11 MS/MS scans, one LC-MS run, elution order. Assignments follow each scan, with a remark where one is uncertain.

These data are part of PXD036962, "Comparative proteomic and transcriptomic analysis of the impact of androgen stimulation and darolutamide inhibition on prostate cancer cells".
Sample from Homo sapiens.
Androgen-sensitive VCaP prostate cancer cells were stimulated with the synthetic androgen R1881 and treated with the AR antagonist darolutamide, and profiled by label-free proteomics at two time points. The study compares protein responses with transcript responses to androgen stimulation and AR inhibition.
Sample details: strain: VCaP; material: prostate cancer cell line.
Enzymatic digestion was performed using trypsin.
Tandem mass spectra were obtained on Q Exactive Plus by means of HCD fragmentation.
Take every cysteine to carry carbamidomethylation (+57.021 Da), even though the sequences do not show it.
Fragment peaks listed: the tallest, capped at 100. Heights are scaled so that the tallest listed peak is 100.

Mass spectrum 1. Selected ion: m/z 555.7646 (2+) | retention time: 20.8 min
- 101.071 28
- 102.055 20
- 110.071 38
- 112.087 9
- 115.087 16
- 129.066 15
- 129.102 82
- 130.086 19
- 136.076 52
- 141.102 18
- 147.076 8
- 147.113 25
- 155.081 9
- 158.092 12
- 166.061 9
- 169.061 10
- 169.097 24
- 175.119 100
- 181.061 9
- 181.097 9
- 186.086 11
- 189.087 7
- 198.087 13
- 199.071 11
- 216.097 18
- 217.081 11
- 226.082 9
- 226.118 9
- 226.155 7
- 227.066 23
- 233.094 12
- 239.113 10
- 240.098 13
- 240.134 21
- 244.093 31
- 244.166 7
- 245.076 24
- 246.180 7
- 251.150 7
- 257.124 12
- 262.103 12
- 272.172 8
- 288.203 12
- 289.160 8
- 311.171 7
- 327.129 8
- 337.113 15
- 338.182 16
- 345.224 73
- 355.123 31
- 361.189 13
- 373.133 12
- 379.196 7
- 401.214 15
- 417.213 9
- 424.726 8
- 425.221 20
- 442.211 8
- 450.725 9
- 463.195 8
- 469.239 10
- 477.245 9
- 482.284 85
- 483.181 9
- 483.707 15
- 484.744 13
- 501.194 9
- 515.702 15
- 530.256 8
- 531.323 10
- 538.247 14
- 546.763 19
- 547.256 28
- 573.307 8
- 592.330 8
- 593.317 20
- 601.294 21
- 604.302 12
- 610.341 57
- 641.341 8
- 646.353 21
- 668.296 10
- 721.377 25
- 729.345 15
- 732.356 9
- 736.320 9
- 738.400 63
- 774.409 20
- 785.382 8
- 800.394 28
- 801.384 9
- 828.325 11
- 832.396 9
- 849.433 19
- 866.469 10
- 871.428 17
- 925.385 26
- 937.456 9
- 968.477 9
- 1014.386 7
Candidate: [Formyl]-ESQQQHGLR - fairly high
Ions assigned: [(101.071, "imm Q"), (102.055, "imm E"), (110.071, "imm H"), (112.087, "imm R-NH3"), (158.092, "y1-NH3"), (175.119, "y1"), (198.087, "internal SQ-H2O"), (216.097, "internal SQ"), (217.081, "a2"), (227.066, "b2-H2O"), (245.076, "b2"), (257.124, "internal QQ"), (288.203, "y2"), (345.224, "y3"), (355.123, "b3-H2O"), (361.189, "y6-NH3 2+"), (373.133, "b3"), (425.221, "y7-NH3 2+"), (477.245, "y8 2+"), (482.284, "y4"), (483.181, "b4-H2O"), (501.194, "b4"), (546.763, "prec-H2O 2+"), (547.256, "prec-NH3 2+"), (593.317, "y5-NH3"), (610.341, "y5"), (721.377, "y6-NH3"), (738.400, "y6"), (849.433, "y7-NH3")]

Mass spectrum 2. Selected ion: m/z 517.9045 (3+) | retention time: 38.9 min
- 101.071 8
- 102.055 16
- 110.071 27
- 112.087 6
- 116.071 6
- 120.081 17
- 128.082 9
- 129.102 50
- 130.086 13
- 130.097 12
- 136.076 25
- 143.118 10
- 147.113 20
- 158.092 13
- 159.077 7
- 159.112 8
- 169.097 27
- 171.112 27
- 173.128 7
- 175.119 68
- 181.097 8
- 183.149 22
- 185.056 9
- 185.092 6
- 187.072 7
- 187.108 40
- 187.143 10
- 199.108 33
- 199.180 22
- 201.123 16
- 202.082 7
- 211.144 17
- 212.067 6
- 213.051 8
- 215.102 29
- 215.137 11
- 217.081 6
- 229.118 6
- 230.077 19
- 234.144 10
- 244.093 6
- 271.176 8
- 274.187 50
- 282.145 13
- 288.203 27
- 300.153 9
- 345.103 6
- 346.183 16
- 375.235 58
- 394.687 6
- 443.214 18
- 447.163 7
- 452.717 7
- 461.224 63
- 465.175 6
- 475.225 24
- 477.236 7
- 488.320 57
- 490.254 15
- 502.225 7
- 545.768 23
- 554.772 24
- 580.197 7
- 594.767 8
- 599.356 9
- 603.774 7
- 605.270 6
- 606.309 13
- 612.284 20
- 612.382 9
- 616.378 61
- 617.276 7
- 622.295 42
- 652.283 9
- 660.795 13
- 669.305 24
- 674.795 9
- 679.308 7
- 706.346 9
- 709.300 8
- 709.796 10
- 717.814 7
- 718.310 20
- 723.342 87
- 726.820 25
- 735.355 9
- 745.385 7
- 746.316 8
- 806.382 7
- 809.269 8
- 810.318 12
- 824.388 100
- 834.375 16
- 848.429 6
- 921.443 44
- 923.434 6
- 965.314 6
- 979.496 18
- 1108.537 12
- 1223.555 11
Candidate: VDNDEN[Ammonia-loss]EHQLSLR - medium
Ions assigned: [(101.071, "imm Q"), (102.055, "imm E"), (110.071, "imm H"), (112.087, "imm R-NH3"), (158.092, "y1-NH3"), (175.119, "y1"), (187.108, "a2"), (215.102, "b2"), (271.176, "y2-NH3"), (288.203, "y2"), (345.103, "internal DND"), (375.235, "y3"), (488.320, "y4"), (490.254, "y8 2+"), (545.768, "y9-H2O 2+"), (554.772, "y9 2+"), (599.356, "y5-NH3"), (603.774, "y10-NH3 2+"), (612.284, "y10 2+"), (616.378, "y5"), (660.795, "y11-NH3 2+"), (669.305, "y11 2+"), (717.814, "y12-H2O 2+"), (718.310, "y12-NH3 2+"), (726.820, "y12 2+"), (979.496, "y8"), (1108.537, "y9"), (1223.555, "y10")]

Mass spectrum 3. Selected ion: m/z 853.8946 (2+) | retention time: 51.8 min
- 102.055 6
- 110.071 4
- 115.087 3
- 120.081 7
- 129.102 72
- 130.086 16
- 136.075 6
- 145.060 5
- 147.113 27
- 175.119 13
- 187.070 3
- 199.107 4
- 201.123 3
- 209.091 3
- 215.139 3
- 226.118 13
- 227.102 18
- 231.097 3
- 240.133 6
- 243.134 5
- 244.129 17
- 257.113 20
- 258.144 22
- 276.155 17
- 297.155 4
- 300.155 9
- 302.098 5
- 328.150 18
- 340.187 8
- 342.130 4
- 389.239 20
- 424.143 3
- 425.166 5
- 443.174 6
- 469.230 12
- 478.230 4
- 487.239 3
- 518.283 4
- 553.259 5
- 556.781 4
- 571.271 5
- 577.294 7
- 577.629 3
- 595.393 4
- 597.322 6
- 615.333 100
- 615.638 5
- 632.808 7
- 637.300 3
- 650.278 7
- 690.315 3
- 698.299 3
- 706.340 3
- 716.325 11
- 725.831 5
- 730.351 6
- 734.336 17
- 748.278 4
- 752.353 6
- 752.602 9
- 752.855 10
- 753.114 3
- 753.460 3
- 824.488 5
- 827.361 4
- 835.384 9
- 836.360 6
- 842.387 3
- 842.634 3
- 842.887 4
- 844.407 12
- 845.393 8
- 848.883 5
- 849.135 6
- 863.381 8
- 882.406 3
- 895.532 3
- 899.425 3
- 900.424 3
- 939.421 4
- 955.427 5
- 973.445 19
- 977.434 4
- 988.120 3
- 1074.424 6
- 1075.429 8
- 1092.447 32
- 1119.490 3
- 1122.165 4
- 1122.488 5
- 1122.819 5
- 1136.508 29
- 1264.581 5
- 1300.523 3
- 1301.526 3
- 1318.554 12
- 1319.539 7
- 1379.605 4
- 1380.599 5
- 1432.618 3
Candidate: [Formyl]-LDADKYENDPELEK - fairly high
Ions assigned: [(102.055, "imm E"), (129.102, "y1-H2O"), (130.086, "y1-NH3"), (136.075, "imm Y"), (147.113, "y1"), (187.070, "internal DA"), (199.107, "internal PE-CO"), (209.091, "internal PE-H2O"), (215.139, "internal EL-CO"), (227.102, "internal PE"), (243.134, "internal EL"), (244.129, "internal DK"), (257.113, "b2"), (258.144, "y2-H2O"), (276.155, "y2"), (300.155, "a3"), (302.098, "internal DAD"), (328.150, "b3"), (340.187, "internal PEL"), (342.130, "internal DPE"), (389.239, "y3"), (425.166, "b4-H2O"), (443.174, "b4"), (469.230, "internal PELE"), (478.230, "y8-H2O 2+"), (518.283, "y4"), (553.259, "b5-H2O"), (571.271, "b5"), (597.322, "y5-H2O"), (615.333, "y5"), (632.808, "y10 2+"), (690.315, "y11 2+"), (706.340, "a6"), (716.325, "b12 2+"), (725.831, "y12 2+"), (730.351, "y6"), (734.336, "b6"), (835.384, "a7"), (844.407, "y7"), (845.393, "prec-NH3 2+"), (863.381, "b7"), (955.427, "y8-H2O"), (973.445, "y8"), (977.434, "b8"), (1074.424, "b9-H2O"), (1075.429, "b9-NH3"), (1092.447, "b9"), (1119.490, "y9-NH3"), (1136.508, "y9"), (1264.581, "y10"), (1300.523, "b11-H2O"), (1301.526, "b11-NH3"), (1318.554, "b11"), (1379.605, "y11"), (1380.599, "y11 M+1")]

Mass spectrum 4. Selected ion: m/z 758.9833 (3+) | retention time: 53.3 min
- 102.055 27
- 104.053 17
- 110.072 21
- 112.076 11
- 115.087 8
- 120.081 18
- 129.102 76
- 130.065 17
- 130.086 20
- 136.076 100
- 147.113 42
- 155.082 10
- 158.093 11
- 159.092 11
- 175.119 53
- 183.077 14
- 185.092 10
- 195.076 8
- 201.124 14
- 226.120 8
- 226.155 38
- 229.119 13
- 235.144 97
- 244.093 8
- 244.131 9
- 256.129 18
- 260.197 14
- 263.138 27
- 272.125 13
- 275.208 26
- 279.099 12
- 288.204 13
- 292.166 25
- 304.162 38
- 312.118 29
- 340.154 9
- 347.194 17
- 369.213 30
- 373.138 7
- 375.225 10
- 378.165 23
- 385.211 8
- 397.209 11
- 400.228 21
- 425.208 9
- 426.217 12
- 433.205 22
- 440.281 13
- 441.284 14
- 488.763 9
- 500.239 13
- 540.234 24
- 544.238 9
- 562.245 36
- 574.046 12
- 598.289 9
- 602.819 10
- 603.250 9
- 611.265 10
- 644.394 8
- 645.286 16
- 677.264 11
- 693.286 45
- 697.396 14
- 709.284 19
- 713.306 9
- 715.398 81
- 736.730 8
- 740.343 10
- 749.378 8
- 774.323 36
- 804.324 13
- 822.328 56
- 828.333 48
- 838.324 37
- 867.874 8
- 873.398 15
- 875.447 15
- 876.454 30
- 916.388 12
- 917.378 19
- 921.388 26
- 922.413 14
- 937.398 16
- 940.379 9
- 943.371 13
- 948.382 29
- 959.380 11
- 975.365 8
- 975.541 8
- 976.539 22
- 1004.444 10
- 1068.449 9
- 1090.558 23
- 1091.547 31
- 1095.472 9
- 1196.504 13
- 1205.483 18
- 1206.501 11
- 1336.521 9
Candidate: VYDPKNEEDDM[Oxidation]VEMEEER at M+2 - fairly high / VYDPKNEEDDMVEM[Oxidation]EEER at M+2 - very low
Ions assigned (first sequence): [(102.055, "imm E"), (104.053, "imm M"), (136.076, "imm Y"), (158.093, "y1-NH3"), (175.119, "y1"), (235.144, "a2"), (263.138, "b2"), (304.162, "y2"), (378.165, "b3"), (433.205, "y3"), (544.238, "y4-H2O"), (562.245, "y4"), (603.250, "b10 2+"), (693.286, "y5"), (713.306, "internal PKNEED"), (804.324, "y6-H2O"), (822.328, "y6"), (916.388, "y15-CH4SO 2+"), (921.388, "y7"), (948.382, "y15 2+"), (1205.483, "b10")]

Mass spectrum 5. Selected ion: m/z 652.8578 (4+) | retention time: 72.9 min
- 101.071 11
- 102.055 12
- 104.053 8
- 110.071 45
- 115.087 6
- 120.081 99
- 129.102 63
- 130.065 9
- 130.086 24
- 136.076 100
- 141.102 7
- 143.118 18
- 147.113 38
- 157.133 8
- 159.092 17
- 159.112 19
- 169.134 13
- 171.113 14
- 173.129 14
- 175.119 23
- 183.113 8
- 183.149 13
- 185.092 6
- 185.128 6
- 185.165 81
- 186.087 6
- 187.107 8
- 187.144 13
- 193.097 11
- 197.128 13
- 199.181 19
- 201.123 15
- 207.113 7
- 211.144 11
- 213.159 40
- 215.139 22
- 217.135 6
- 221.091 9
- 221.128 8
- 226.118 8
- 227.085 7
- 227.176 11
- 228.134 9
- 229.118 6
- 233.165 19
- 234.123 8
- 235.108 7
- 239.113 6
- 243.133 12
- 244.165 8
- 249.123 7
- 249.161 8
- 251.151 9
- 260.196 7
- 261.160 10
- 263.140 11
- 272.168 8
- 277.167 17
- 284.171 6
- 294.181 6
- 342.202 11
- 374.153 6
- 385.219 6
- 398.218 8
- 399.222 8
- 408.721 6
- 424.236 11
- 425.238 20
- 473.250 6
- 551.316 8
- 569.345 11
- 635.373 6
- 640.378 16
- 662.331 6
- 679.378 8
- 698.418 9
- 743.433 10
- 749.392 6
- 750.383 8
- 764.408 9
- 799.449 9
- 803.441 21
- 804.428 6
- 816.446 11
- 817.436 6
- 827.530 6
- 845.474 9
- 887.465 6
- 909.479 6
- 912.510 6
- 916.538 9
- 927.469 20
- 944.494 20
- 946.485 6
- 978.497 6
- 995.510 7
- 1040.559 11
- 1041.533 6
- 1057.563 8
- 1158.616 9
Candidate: LVEIVGM[Oxidation]HDLGVGITLGAHQSIGFK at M+1 - high
Ions assigned: [(101.071, "imm Q"), (102.055, "imm E"), (104.053, "imm M"), (110.071, "imm H"), (120.081, "imm F"), (129.102, "y1-H2O"), (130.086, "y1-NH3"), (147.113, "y1"), (185.165, "a2"), (213.159, "b2"), (294.181, "y2"), (342.202, "b3"), (399.222, "internal EIVG"), (408.721, "y7 2+"), (551.316, "y5"), (679.378, "y6"), (799.449, "y16 2+"), (816.446, "y7"), (887.465, "y8"), (927.469, "y9-NH3"), (944.494, "y9"), (1040.559, "y10-NH3"), (1057.563, "y10"), (1158.616, "y11")]

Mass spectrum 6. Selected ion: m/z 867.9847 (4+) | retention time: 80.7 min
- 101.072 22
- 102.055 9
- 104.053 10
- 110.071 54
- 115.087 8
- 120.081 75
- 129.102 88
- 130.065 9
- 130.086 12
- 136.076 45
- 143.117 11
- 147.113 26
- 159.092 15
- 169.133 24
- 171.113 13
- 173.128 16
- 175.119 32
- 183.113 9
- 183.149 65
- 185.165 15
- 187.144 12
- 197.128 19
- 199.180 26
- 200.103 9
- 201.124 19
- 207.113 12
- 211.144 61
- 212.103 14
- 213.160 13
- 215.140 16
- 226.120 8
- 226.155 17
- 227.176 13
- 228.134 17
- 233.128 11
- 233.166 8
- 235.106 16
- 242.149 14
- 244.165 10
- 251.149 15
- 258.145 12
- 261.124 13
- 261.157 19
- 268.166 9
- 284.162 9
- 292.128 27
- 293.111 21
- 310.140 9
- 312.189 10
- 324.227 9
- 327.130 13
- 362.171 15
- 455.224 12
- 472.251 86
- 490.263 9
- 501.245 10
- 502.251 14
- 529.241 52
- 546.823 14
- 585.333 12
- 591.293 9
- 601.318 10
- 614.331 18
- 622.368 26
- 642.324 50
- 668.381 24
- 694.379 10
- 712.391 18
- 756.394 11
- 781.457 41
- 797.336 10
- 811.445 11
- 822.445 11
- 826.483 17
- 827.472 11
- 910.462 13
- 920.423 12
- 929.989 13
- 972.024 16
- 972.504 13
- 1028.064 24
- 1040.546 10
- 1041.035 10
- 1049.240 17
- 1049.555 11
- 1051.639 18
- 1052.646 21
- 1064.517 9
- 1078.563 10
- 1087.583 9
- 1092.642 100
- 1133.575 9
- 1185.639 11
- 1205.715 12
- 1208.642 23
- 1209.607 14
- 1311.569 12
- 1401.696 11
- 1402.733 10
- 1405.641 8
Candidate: LPITGTEIVKPYTPVSGSLLSEFKEPVLPNNK at M+1 - fairly high
Ions assigned: [(102.055, "imm E"), (120.081, "imm F"), (129.102, "y1-H2O"), (130.086, "y1-NH3"), (136.076, "imm Y"), (147.113, "y1"), (183.149, "a2"), (211.144, "b2"), (258.145, "internal GSL"), (261.157, "y2"), (284.162, "internal PVS"), (312.189, "internal PIT"), (324.227, "b3"), (362.171, "internal PYT"), (455.224, "y4-NH3"), (472.251, "y4"), (490.263, "internal KPYT"), (585.333, "y5"), (694.379, "b7-H2O"), (712.391, "b7"), (781.457, "y7"), (929.989, "y17 2+"), (1028.064, "y19 2+"), (1052.646, "b10"), (1078.563, "y20 2+"), (1185.639, "y10"), (1208.642, "y22 2+")]

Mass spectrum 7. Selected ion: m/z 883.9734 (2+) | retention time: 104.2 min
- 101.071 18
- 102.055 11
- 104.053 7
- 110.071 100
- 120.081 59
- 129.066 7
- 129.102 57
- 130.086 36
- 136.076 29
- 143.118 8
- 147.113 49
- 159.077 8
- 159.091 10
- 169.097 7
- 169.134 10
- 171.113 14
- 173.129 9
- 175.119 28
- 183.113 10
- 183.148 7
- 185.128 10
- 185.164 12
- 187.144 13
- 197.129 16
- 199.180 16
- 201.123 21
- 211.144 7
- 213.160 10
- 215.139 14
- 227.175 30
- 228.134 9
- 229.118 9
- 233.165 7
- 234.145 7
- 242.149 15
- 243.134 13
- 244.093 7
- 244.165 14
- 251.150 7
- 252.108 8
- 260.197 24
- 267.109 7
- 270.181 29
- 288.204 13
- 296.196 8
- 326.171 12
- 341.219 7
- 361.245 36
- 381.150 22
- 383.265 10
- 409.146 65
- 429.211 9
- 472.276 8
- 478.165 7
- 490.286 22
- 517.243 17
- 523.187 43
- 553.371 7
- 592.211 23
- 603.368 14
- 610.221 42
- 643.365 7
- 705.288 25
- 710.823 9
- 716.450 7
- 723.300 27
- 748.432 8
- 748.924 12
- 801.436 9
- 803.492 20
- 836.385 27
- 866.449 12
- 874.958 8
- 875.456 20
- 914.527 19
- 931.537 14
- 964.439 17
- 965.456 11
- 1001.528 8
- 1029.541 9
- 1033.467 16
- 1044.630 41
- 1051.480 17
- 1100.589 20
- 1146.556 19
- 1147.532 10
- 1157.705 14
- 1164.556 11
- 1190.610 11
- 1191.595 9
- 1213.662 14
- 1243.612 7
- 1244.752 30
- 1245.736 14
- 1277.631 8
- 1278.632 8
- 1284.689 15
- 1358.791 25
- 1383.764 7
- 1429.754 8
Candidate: [Formyl]-NEHNSILQSLLETLK - fairly high
Ions assigned: [(101.071, "imm Q"), (102.055, "imm E"), (110.071, "imm H"), (129.102, "y1-H2O"), (130.086, "y1-NH3"), (147.113, "y1"), (173.129, "internal SI-CO"), (183.113, "internal SI-H2O"), (187.144, "internal TL-CO"), (197.129, "internal TL-H2O"), (199.180, "internal IL-CO"), (201.123, "internal SI"), (215.139, "internal TL"), (227.175, "internal IL"), (242.149, "internal LQ"), (243.134, "internal LE"), (244.093, "a2"), (252.108, "internal HN"), (260.197, "y2"), (267.109, "internal EH"), (361.245, "y3"), (381.150, "a3"), (409.146, "b3"), (472.276, "y4-H2O"), (490.286, "y4"), (517.243, "b9-H2O 2+"), (523.187, "b4"), (592.211, "b5-H2O"), (603.368, "y5"), (610.221, "b5"), (705.288, "b6-H2O"), (716.450, "y6"), (723.300, "b6"), (748.432, "y13 2+"), (803.492, "y7"), (836.385, "b7"), (874.958, "prec-H2O 2+"), (875.456, "prec-NH3 2+"), (914.527, "y8-NH3"), (931.537, "y8"), (964.439, "b8"), (1033.467, "b9-H2O"), (1044.630, "y9"), (1051.480, "b9"), (1146.556, "b10-H2O"), (1147.532, "b10-NH3"), (1157.705, "y10"), (1164.556, "b10"), (1244.752, "y11"), (1277.631, "b11"), (1278.632, "b11 M+1"), (1358.791, "y12")]

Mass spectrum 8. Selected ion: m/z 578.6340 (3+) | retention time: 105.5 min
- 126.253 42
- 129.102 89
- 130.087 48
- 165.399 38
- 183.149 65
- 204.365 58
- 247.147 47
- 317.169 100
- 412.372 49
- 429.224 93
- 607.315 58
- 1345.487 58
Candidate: KGEAQQSNKELQNMK at M+1 - low
Ions assigned: [(129.102, "y1-H2O"), (130.087, "y1-NH3"), (317.169, "y5 2+"), (607.315, "b11 2+")]

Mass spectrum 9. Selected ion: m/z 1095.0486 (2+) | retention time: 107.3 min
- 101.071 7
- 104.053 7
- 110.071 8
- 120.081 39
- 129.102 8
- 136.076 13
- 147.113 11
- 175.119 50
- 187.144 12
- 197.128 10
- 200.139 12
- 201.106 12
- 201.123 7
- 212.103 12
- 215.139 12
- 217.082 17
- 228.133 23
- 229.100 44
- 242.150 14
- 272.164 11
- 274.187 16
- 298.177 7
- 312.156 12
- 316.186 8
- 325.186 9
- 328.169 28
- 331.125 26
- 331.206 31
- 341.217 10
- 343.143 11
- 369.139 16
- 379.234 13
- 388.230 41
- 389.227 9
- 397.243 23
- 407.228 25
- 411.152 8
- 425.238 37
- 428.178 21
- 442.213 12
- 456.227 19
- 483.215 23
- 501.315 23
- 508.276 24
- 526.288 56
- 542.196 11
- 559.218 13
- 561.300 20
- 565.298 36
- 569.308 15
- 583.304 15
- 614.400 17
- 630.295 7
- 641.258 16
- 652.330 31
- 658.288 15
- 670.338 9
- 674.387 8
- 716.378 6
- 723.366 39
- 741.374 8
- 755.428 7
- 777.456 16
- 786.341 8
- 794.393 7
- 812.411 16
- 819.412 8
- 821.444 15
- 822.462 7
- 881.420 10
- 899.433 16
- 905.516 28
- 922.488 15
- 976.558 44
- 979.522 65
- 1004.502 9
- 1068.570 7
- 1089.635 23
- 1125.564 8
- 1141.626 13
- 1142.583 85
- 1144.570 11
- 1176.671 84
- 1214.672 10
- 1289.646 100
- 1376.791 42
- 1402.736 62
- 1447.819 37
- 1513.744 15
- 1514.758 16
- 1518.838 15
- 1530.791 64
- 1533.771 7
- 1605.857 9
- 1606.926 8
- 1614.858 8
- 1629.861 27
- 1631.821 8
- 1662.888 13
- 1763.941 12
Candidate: SENPMVQLFYGTFLTEGVR at M+1 - high
Ions assigned: [(101.071, "imm Q"), (104.053, "imm M"), (120.081, "imm F"), (136.076, "imm Y"), (175.119, "y1"), (217.082, "b2"), (274.187, "y2"), (328.169, "internal PMV"), (331.125, "b3"), (331.206, "y3"), (341.217, "internal VQL"), (343.143, "internal NPM"), (411.152, "b4-NH3"), (428.178, "b4"), (442.213, "internal NPMV"), (456.227, "internal PMVQ"), (542.196, "b5-NH3"), (559.218, "b5"), (561.300, "y5"), (569.308, "internal PMVQL"), (630.295, "a6"), (641.258, "b6-NH3"), (658.288, "b6"), (674.387, "y6"), (716.378, "internal PMVQLF"), (786.341, "b7"), (821.444, "y7"), (881.420, "b8-H2O"), (899.433, "b8"), (922.488, "y8"), (979.522, "y9"), (1125.564, "y10-NH3"), (1142.583, "y10"), (1289.646, "y11"), (1402.736, "y12"), (1530.791, "y13"), (1629.861, "y14")]

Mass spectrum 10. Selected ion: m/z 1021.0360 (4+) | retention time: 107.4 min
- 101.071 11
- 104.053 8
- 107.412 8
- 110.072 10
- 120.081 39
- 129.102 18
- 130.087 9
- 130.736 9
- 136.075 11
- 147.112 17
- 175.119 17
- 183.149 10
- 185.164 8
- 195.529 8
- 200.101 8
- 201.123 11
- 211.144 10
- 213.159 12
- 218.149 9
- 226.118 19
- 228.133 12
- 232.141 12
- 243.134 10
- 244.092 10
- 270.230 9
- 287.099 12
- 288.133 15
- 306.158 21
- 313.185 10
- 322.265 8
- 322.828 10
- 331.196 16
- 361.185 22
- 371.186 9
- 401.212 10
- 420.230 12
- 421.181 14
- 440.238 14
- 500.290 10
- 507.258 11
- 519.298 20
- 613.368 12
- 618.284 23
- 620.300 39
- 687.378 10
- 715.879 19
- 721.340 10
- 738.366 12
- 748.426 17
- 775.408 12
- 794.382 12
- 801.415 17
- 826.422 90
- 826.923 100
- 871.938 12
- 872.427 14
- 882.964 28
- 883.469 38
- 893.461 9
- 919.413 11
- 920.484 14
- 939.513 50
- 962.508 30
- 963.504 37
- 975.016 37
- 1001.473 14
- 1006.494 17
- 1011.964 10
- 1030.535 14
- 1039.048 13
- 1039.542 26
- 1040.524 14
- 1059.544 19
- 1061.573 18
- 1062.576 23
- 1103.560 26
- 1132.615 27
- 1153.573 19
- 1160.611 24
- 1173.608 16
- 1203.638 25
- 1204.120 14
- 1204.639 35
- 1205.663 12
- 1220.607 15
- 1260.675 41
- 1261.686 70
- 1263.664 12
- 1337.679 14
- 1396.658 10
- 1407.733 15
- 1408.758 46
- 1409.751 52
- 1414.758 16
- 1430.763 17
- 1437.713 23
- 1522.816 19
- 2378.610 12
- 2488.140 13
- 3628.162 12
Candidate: EYLESQSQKPVSALLSLEQ[Deamidated]ALLPAILPSRPSDAADEGR at M+1 - medium
Ions assigned: [(101.071, "imm Q"), (136.075, "imm Y"), (175.119, "y1"), (232.141, "y2"), (361.185, "y3"), (618.284, "y6"), (620.300, "y12-H2O 2+"), (826.422, "y16 2+"), (826.923, "y16 2+ M+1"), (871.938, "b16-H2O 2+"), (872.427, "b16-NH3 2+"), (882.964, "y17 2+"), (883.469, "y17 2+ M+1"), (939.513, "y18 2+"), (975.016, "y19 2+"), (1030.535, "y20-H2O 2+"), (1039.542, "y20 2+"), (1160.611, "y22 2+"), (1204.120, "y23 2+"), (1260.675, "y24 2+"), (1263.664, "b23 2+")]

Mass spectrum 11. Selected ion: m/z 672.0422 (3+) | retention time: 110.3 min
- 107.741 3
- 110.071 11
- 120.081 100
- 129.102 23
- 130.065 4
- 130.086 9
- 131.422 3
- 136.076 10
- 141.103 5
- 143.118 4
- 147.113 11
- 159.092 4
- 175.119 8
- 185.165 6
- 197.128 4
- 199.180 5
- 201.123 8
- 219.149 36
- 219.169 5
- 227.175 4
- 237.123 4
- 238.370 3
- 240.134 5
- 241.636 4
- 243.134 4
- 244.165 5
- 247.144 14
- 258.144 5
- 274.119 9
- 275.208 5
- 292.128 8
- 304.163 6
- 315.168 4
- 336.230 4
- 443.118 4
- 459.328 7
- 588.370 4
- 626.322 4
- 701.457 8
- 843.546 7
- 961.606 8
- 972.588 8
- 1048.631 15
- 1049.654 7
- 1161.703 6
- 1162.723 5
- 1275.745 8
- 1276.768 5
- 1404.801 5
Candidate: VFGSFAENLSFLLEALKK at M+1 - high
Ions assigned: [(120.081, "imm F"), (129.102, "y1-H2O"), (130.086, "y1-NH3"), (147.113, "y1"), (199.180, "internal LL-CO"), (201.123, "internal LS"), (219.149, "a2"), (227.175, "internal LL"), (243.134, "internal LE"), (247.144, "b2"), (274.119, "internal FGS-H2O"), (275.208, "y2"), (292.128, "internal FGS"), (304.163, "b3"), (315.168, "internal NLS"), (459.328, "y4"), (588.370, "y5"), (701.457, "y6"), (961.606, "y8"), (1048.631, "y9"), (1161.703, "y10"), (1275.745, "y11"), (1404.801, "y12")]